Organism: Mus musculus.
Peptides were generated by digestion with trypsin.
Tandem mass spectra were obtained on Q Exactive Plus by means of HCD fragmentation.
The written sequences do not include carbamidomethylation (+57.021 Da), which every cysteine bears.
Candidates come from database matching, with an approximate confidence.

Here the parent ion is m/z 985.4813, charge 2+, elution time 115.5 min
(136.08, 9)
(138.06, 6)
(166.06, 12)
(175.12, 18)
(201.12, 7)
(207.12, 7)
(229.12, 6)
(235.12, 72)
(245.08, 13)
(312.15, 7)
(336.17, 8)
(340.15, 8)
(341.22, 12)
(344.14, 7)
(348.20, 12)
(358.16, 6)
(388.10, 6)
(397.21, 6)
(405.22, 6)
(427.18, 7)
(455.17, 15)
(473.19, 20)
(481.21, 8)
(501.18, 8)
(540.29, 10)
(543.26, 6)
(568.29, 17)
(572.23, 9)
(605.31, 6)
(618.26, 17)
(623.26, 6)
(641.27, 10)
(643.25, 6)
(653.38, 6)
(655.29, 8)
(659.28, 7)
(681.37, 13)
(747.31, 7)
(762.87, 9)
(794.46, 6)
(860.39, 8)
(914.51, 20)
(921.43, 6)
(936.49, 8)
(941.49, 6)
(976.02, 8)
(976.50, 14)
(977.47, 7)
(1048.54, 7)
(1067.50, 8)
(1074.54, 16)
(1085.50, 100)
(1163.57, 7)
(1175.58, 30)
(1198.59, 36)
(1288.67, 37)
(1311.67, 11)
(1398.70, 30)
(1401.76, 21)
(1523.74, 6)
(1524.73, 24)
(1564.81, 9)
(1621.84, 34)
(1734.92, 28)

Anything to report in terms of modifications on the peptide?
No, none to report.

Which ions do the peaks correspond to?
481.21  y_4
618.26  y_5 +H
747.31  y_6 +E
860.39  y_7 +L
1085.50  y_9 +PQ
543.26  y_9²⁺
1198.59  y_10 +L
1311.67  y_11 +I
1398.70  y_12 +S
245.08  b_2 +ED
358.16  b_3 +I
473.19  b_4 +D
659.28  b_6 +VS
1067.50  y_9-H2O
340.15  b_3-H2O
455.17  b_4-H2O
641.27  b_6-H2O
344.14  internal DID

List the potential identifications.
EDIDVSILPQLEHCSSK, 99%

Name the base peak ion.
At m/z 1085.50: y_9, corresponding to the last 9 residues (PQLEHCSSK), charge 1+.

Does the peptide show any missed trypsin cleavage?
It has none.